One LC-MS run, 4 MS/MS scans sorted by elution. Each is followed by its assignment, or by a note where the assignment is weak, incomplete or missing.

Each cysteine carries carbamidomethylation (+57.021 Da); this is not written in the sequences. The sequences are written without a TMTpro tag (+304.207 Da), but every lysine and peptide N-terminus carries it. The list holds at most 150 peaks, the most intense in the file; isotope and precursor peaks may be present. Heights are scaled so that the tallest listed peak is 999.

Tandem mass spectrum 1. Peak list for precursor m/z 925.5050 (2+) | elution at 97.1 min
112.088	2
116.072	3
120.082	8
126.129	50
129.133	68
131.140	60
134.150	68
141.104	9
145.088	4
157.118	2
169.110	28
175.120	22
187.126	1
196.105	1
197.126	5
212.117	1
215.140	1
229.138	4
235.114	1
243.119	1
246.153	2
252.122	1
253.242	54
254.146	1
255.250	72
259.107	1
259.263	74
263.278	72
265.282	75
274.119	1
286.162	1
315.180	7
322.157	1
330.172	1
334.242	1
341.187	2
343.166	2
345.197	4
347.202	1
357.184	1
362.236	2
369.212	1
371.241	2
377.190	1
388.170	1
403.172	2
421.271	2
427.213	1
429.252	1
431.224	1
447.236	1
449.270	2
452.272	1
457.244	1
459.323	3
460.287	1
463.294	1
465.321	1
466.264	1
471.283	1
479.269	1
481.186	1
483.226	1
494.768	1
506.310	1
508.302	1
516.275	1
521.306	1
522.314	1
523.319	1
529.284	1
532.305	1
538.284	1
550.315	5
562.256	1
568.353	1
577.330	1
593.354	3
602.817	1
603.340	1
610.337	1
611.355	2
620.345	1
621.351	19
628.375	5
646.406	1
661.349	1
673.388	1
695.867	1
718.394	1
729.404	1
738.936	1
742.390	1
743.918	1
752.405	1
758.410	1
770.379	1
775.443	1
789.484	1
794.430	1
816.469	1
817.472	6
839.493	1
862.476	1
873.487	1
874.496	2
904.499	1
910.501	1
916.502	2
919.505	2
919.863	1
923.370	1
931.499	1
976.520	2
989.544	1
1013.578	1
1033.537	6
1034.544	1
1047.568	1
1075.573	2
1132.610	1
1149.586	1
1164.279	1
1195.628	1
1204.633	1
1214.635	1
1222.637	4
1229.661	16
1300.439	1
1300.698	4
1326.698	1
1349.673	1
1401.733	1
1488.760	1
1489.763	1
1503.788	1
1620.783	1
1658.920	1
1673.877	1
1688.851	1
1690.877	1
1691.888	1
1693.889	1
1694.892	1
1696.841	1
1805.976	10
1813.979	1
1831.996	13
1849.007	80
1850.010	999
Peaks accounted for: 1850.01 -> parent; 129.13 -> reporter; 134.15 -> reporter; 131.14 -> reporter; 126.13 -> reporter; 175.12 -> y1; 621.35 -> b4; 1229.66 -> y13; 120.08 -> imm F; 817.47 -> b6; 1033.54 -> y11; 550.32 -> b3; 628.38 -> y6; 1222.64 -> b11; 1300.70 -> y14; 593.35 -> a4; 976.52 -> y10; 449.27 -> b2; 362.24 -> b1; 874.50 -> b7; 112.09 -> imm R-NH3; 421.27 -> a2; 919.51 -> y9; 611.36 -> y6-NH3; 916.50 -> parent-H2O²⁺; 1075.57 -> b10; 246.15 -> y2; 775.44 -> y7; 603.34 -> b4-H2O; 789.48 -> a6; 347.20 -> y3; 522.31 -> a3; 1132.61 -> y12; 1401.73 -> y15; 862.48 -> y8; 1488.76 -> y16; 718.39 -> b5; 1034.54 -> y11 isotope; 1503.79 -> b14; 1204.63 -> b11-H2O; 460.29 -> y4; 931.50 -> b8; 532.31 -> b3-H2O; 1489.76 -> y16 isotope; 334.24 -> a1; 758.41 -> y7-NH3; 330.17 -> y3-NH3; 523.32 -> a3 isotope
Sequence: GSTAPVGGGSFPAITAR
Certainty: low

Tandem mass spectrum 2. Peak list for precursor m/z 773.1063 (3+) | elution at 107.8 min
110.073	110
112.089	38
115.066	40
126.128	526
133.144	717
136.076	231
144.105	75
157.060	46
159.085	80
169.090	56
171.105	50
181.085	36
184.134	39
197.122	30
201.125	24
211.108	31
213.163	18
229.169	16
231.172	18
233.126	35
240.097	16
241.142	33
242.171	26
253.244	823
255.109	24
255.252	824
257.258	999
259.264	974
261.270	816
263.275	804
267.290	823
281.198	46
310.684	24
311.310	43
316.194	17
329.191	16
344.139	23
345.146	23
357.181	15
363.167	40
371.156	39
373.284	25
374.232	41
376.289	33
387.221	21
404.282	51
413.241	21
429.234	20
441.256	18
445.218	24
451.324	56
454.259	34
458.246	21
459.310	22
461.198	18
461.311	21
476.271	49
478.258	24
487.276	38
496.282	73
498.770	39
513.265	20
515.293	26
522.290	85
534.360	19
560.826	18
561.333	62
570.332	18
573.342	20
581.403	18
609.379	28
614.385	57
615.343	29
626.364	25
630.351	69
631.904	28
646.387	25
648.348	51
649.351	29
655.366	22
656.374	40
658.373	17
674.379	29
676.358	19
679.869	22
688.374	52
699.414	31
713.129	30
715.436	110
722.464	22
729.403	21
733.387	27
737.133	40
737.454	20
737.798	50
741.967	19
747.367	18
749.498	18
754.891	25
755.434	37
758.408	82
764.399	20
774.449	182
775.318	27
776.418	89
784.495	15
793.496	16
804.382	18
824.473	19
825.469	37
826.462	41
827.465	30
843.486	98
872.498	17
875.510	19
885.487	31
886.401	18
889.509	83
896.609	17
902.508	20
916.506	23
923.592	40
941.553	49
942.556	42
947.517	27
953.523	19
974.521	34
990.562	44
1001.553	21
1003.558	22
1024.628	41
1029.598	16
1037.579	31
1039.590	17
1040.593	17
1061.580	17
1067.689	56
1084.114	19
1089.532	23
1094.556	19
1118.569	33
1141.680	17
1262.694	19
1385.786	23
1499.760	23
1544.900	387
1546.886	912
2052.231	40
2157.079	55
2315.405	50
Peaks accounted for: 133.14 -> reporter; 126.13 -> reporter; 136.08 -> imm Y; 715.44 -> y3; 843.49 -> y4; 776.42 -> b5; 889.51 -> b6; 758.41 -> b5-H2O; 630.35 -> b4-H2O; 561.33 -> b3; 614.39 -> y2; 451.32 -> y1; 990.56 -> b7; 826.46 -> y4-NH3; 825.47 -> y4-H2O; 827.47 -> y4-NH3 isotope; 655.37 -> y9-H2O²⁺; 413.24 -> y4-H2O²⁺; 1262.69 -> b10; 872.50 -> b6-NH3; 1061.58 -> b8
Sequence: GQASQITASNLVQTYK
Certainty: high

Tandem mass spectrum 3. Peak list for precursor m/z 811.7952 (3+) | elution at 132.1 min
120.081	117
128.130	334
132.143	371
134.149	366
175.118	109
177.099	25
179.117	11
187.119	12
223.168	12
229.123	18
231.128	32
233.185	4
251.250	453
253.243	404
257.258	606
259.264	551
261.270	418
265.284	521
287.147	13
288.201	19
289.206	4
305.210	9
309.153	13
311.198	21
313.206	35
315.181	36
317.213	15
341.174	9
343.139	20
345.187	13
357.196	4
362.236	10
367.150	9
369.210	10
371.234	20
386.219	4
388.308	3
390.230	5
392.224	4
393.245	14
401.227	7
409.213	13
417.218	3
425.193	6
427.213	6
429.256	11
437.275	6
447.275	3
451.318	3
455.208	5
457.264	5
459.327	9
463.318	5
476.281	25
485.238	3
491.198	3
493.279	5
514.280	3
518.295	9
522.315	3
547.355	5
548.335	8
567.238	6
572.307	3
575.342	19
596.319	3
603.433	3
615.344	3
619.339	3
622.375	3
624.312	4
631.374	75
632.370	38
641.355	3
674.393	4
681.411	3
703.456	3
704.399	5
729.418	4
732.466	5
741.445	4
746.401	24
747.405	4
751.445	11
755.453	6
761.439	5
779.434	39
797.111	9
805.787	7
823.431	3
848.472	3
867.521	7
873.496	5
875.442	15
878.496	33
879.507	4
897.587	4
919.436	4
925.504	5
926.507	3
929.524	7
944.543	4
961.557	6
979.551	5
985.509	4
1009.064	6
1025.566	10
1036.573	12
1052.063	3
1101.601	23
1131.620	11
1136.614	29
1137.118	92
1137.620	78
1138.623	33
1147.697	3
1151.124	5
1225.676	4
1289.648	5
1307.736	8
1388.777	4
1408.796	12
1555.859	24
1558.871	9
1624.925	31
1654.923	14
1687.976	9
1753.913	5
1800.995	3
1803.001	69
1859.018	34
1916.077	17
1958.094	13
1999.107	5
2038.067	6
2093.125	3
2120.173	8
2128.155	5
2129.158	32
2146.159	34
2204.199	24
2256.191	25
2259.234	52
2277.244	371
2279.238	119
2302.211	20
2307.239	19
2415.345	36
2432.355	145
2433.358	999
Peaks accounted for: 2433.36 -> parent; 132.14 -> reporter; 134.15 -> reporter; 128.13 -> reporter; 120.08 -> imm F; 175.12 -> y1; 631.37 -> y5; 1803.00 -> b11; 2259.23 -> b15; 779.43 -> b5; 1859.02 -> y13; 2146.16 -> b14; 878.50 -> b6; 2129.16 -> b14-NH3; 476.28 -> b2; 1555.86 -> y10; 746.40 -> y6; 288.20 -> y2; 575.34 -> b3; 1916.08 -> b12; 875.44 -> y7; 1654.92 -> y11; 1958.09 -> y14; 1408.80 -> y9; 1036.57 -> y15²⁺; 1025.57 -> b7; 362.24 -> b1; 518.30 -> y4; 1687.98 -> b10; 1307.74 -> y8; 805.79 -> parent-H2O³⁺; 1009.06 -> b13²⁺; 547.36 -> a3; 979.55 -> y14²⁺; 2128.16 -> b14-H2O; 1999.11 -> b13-H2O; 879.51 -> b6 isotope; 289.21 -> y2 isotope; 747.41 -> y6 isotope; 615.34 -> b4-NH3
Sequence: GNVGFVFTKEDLTEIR
Certainty: high

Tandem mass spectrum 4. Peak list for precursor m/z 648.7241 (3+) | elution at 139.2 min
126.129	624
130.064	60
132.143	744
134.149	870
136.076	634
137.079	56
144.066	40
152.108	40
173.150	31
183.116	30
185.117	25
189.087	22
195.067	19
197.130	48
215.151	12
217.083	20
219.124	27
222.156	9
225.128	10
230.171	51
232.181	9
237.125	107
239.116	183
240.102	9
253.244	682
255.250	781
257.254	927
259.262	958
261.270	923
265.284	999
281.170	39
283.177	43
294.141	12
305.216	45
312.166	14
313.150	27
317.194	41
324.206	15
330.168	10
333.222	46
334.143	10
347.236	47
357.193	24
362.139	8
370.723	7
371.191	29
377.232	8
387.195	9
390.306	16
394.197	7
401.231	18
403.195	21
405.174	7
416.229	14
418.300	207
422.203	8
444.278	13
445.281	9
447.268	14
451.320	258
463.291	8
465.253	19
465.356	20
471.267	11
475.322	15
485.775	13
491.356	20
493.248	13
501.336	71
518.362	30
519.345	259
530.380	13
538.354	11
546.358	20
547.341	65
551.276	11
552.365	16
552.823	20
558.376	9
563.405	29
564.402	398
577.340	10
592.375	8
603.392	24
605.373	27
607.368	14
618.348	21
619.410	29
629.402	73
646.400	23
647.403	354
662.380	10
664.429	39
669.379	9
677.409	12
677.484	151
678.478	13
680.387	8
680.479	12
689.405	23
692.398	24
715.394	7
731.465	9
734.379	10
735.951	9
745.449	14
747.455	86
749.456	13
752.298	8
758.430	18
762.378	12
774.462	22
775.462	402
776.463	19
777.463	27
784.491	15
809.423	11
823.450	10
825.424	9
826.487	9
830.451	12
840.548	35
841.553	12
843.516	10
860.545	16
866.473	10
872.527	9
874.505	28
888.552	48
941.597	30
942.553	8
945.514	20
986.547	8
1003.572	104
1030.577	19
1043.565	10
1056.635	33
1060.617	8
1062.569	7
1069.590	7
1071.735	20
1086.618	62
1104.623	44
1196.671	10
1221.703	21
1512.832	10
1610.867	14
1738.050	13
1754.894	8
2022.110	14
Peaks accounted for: 134.15 -> reporter; 132.14 -> reporter; 136.08 -> imm Y; 126.13 -> reporter; 775.46 -> b4; 564.40 -> y2; 519.35 -> b2; 451.32 -> y1; 418.30 -> b1; 677.48 -> y3; 1003.57 -> b6; 629.40 -> b3-H2O; 501.34 -> b2-H2O; 1086.62 -> b7-H2O; 137.08 -> imm Y isotope; 888.55 -> b5; 305.22 -> tag ion; 1104.62 -> b7; 840.55 -> y4; 1056.64 -> y6; 941.60 -> y5; 619.41 -> a3; 491.36 -> a2; 776.46 -> b4 isotope; 758.43 -> b4-NH3; 860.55 -> a5; 390.31 -> a1; 841.55 -> y4 isotope; 330.17 -> int LDT; 986.55 -> b6-NH3
Sequence: LTQQLDTYILK
Certainty: very high

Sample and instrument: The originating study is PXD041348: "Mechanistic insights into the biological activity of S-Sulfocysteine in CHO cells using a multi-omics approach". Species: Cricetulus griseus. Sample details: run type: fraction series; strain: CHO-K1 GS; material: cells; extract: tryptic peptides, high pH reversed-phase fraction; fraction: fraction 3. Protease: trypsin. The measurements were made on timsTOF Pro.